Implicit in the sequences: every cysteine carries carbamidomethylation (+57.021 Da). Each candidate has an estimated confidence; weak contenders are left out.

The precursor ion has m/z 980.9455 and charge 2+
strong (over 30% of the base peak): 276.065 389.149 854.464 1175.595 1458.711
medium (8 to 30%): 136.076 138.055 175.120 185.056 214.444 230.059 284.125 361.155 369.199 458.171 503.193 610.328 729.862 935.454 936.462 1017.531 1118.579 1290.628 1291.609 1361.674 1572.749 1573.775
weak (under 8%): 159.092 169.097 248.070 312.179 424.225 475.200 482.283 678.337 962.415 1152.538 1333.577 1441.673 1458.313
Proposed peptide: CDLNPADGTYPFGALGHR [very likely]
PTMs: only the fixed ones; Molecular formula: C85H125N25O27S; Share of listed intensity explained: 79%; Bonds covered: 13 of 17; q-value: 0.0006; Protein match: Phospholipase B-like (DPMN_083818, A0A9D4BIT9); Protein's organism: Dreissena polymorpha; Observed mass: 1959.876 Da; Order not fixed by the main ion series: C1-D2, P11-A14
What each peak is: {"y1": 175.120, "y2": 312.179, "y3": 369.199, "y4": 482.283, "y8": 854.464, "y9": 1017.531, "y10": 1118.579, "y11": 1175.595, "y12": 1290.628, "y13": 1361.674, "y14": 1458.711, "y14++": 729.862, "y15": 1572.749, "b2": 276.065, "b3": 389.149, "b4": 503.193, "y14-NH3": 1441.673, "a2": 248.070, "a3": 361.155, "a4": 475.200, "int. PA": 169.097, "int. PAD": 284.125, "imm Y": 136.076}

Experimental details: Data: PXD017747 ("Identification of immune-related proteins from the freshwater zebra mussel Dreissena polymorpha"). The origin of the sample is Dreissena polymorpha. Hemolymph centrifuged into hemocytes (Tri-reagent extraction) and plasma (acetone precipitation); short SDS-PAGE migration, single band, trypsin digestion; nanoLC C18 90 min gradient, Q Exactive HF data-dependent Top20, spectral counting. The digesting enzyme was trypsin. The mass spectrometer used for acquisition was Q Exactive HF.